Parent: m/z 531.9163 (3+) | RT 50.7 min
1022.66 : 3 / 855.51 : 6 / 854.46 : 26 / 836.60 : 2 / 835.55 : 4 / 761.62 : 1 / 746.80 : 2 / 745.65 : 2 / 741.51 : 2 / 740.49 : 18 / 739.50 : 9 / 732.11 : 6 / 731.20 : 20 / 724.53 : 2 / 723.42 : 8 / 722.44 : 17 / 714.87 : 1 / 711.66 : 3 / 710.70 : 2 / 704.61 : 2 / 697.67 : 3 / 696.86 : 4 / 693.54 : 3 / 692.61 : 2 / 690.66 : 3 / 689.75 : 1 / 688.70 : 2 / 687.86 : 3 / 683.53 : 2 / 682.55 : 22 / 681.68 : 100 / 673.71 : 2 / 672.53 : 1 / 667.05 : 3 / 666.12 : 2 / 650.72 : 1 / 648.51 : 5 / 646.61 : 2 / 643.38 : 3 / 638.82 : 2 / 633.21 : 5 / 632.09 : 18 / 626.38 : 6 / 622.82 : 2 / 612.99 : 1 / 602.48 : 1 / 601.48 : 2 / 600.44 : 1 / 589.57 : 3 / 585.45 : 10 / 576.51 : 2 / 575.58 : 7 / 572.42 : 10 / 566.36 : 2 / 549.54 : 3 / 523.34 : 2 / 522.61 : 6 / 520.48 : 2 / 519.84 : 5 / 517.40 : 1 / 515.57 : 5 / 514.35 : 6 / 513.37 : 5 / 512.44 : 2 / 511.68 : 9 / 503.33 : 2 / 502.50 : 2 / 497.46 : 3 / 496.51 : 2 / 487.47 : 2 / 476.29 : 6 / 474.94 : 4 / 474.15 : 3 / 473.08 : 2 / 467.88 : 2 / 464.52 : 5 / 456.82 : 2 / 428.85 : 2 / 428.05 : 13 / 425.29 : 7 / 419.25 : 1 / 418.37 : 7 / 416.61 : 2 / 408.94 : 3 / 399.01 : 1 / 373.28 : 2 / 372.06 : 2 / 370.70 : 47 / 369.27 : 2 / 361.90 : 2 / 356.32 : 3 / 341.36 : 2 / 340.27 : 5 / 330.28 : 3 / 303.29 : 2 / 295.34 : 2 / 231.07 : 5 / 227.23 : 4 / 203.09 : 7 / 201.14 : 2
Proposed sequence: HIMEDIDPAFYSR
Confidence: 99%
Lower-ranked matches: none in contention
Mods: none; Calculated mass: 1592.7293 Da; Error: -1.4 ppm; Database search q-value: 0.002; Order not fixed by the main ion series: H1-I6, S12-R13
Fragment annotation: b7 854.46, y6 740.49, y6-H2O 722.44, b7²⁺ 428.05, y4 572.42, b10²⁺ 585.45, b9²⁺ 511.68, b6 739.50, y6-H2O M+1 723.42, y3 425.29, b11²⁺ 667.05, y5 643.38, b9 1022.66, y6 M+1 741.51

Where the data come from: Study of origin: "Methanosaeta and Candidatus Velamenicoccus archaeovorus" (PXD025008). Digestion was done with trypsin. Note that the data were acquired on LTQ Orbitrap Velos with CID fragmentation. MS2 resolution: low (0.5 m/z tolerance).